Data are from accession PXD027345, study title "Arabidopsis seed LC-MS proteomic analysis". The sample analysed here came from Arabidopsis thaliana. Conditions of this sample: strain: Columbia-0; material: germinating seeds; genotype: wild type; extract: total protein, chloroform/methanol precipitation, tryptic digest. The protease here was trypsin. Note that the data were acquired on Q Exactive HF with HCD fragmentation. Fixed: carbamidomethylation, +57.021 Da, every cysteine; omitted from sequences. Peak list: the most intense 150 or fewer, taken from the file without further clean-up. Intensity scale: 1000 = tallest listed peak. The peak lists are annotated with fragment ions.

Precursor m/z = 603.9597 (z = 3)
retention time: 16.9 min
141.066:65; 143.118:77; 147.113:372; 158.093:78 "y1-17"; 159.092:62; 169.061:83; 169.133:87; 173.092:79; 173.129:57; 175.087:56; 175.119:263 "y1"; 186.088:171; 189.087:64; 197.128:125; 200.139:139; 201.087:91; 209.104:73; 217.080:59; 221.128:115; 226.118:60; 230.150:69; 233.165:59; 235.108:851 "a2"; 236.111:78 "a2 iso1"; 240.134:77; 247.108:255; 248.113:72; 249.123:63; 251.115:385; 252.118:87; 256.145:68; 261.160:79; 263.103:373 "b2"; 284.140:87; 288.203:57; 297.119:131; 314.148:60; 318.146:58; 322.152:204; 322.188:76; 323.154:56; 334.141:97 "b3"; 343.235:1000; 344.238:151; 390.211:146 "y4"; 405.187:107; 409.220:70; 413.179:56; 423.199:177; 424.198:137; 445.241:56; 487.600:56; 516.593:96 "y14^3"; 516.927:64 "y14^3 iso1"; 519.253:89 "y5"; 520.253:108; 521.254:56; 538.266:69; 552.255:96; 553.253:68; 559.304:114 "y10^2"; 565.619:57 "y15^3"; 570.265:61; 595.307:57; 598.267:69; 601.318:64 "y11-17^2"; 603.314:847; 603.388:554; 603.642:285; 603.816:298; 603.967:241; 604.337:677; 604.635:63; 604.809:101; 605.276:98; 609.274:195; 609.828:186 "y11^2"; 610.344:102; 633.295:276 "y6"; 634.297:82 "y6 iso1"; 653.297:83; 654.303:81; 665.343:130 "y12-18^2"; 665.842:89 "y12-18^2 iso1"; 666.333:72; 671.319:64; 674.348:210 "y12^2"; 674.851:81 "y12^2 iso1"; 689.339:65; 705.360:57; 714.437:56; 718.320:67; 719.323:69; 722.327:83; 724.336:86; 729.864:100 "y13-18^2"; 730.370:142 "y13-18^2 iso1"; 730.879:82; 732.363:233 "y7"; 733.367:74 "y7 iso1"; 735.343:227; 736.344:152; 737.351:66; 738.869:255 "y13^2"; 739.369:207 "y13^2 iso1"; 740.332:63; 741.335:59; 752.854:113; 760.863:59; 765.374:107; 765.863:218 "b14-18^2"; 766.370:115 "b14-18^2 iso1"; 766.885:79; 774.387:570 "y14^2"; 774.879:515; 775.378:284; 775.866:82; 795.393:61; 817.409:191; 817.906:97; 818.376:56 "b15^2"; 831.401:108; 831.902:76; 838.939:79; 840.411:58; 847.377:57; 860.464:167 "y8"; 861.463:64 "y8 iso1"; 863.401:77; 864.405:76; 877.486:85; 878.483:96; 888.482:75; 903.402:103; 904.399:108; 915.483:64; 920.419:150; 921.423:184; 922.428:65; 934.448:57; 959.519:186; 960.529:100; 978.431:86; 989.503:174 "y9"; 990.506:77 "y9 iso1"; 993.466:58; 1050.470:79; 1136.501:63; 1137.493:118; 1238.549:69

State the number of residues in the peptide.
16 residues in total.

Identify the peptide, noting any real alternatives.
DFAEETKEKVNEGASR
Reliability: 0.99
Competing matches: nothing close